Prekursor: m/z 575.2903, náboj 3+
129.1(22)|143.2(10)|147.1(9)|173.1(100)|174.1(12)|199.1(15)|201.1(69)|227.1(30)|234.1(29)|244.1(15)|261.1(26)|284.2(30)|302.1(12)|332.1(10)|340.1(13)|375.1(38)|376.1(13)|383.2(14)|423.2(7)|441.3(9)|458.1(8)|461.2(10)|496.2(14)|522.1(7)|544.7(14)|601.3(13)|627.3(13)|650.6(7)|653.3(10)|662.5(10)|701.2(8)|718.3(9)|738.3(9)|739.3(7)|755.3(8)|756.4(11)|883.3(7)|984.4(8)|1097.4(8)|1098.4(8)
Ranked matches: {"SLTVPELTQQMFDSK": "secure, 99%"}
Modified residues: none; Chemical formula: C75H122N18O26S; Calculated mass: 1722.8498 Da; Share of listed intensity explained: 56%; Precursor neutral mass: 1722.849 Da; Order not shown by the fragments: S1-L2, P5-L7, F12-D13
Annotation:
129.1 y1-H2O
147.1 y1
173.1 a2
201.1 b2
234.1 y2
284.2 b3-H2O
302.1 b3
332.1 y3-NH3
383.2 b4-H2O
496.2 y4
627.3 y5
653.3 y11-H2O²⁺
662.5 y11²⁺
738.3 y6-NH3
755.3 y6
883.3 y7
984.4 y8

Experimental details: Sample origin: Xenopus laevis. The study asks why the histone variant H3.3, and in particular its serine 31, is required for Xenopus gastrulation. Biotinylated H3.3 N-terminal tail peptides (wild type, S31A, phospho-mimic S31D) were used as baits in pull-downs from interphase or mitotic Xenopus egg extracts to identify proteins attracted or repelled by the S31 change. Recorded for this sample: material: egg extract; extract: biotinylated H3.3 N-terminal tail peptide pull-down, streptavidin beads. Digestion protease: trypsin. Fragmentation by HCD; spectra measured on Orbitrap Fusion. Fragment tolerance: 0.5 m/z.